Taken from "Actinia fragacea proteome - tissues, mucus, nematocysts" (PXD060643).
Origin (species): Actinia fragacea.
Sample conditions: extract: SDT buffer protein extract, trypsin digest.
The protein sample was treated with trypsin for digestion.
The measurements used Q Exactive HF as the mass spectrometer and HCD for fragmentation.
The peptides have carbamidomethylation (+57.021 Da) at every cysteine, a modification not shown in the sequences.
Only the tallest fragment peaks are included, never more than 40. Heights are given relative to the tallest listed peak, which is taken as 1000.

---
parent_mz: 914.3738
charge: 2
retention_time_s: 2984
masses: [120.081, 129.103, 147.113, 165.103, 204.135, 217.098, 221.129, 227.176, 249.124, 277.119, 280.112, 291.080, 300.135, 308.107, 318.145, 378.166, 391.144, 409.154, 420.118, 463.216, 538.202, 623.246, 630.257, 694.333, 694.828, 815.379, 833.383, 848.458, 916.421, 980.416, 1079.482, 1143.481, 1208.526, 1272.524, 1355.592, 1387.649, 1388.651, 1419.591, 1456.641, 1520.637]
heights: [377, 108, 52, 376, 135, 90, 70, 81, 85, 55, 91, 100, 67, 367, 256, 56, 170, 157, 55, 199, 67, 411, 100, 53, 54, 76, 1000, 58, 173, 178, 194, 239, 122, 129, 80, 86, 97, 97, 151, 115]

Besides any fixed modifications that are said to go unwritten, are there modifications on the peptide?
Yes, this peptide carries oxidation on M7.

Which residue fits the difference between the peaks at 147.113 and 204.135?
Peak-to-peak difference 57.022; matches glycine (G), residue mass 57.021.

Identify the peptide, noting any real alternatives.
FCTFEYM[Oxidation]PICGSDGK - high, 99%

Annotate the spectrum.
y1 (147.113), y2 (204.135), y5 (463.216), y6 (623.246), y8 (833.383), y9 (980.416), y10 (1143.481), y11 (1272.524), y12 (1419.591), y13 (1520.637), b2 (308.107), b3 (409.154), y1-H2O (129.103), y8-H2O (815.379), y9-CH4SO (916.421), y10-CH4SO (1079.482), y11-CH4SO (1208.526), y12-CH4SO (1355.592), y13-CH4SO (1456.641), b3-H2O (391.144), a2 (280.112), int. TF-CO (221.129), int. TF (249.124), int. FE (277.119), int. TFE (378.166), int. CGSD (420.118), int. PICGSD (630.257), Imm-F (120.081)

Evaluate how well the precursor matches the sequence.
By calculation the m/z is 914.3730, which means an error of +0.9 ppm.

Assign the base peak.
The peak at m/z 833.383 is assigned to y8, which represents the last 8 residues (PICGSDGK), charge 1+.

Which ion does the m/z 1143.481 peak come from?
The ion y10 gives the peak at m/z 1143.481; it corresponds to the last 10 residues (YMPICGSDGK), charge 1+.